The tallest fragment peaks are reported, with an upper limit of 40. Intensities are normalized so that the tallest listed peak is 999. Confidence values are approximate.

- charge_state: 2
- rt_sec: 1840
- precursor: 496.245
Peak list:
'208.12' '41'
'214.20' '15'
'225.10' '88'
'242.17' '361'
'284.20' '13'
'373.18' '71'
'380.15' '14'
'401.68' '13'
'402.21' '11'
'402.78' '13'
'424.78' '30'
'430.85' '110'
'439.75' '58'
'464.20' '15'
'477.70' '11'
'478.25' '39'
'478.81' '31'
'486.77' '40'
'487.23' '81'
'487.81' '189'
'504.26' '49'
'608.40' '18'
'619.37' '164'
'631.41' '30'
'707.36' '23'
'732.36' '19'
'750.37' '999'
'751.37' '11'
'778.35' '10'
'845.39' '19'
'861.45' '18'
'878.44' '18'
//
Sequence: LQMDGSGGVK (confident)
Monoisotopic mass: 990.4804 Da
Share of listed intensity explained: 74%
Bonds covered: 5 of 9
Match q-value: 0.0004
From protein: Uncharacterized protein (AB1Y20_004965, A0AB34J4K9)
Protein positions: 34-43
Species: Prymnesium parvum
Neutral mass: 990.475 Da
Order not fixed by the main ion series: G5-V9
What each peak is: {"225.10": "b2-17", "242.17": "b2", "373.18": "b3", "430.85": "y9-18(2+)", "439.75": "y9(2+)", "504.26": "y6", "619.37": "y7", "750.37": "y8", "751.37": "y8 isotope", "845.39": "b9"}

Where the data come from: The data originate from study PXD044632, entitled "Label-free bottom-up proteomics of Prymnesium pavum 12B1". The sample under study is from Prymnesium parvum. The sample: strain: 12B1; material: lyophilized cell pellet; extract: tryptic peptides (urea/SDS lysate). Proteolysis was carried out with trypsin. Mass spectrometer Orbitrap Fusion, fragmentation CID. Expect fragment mass errors of up to 0.5 m/z.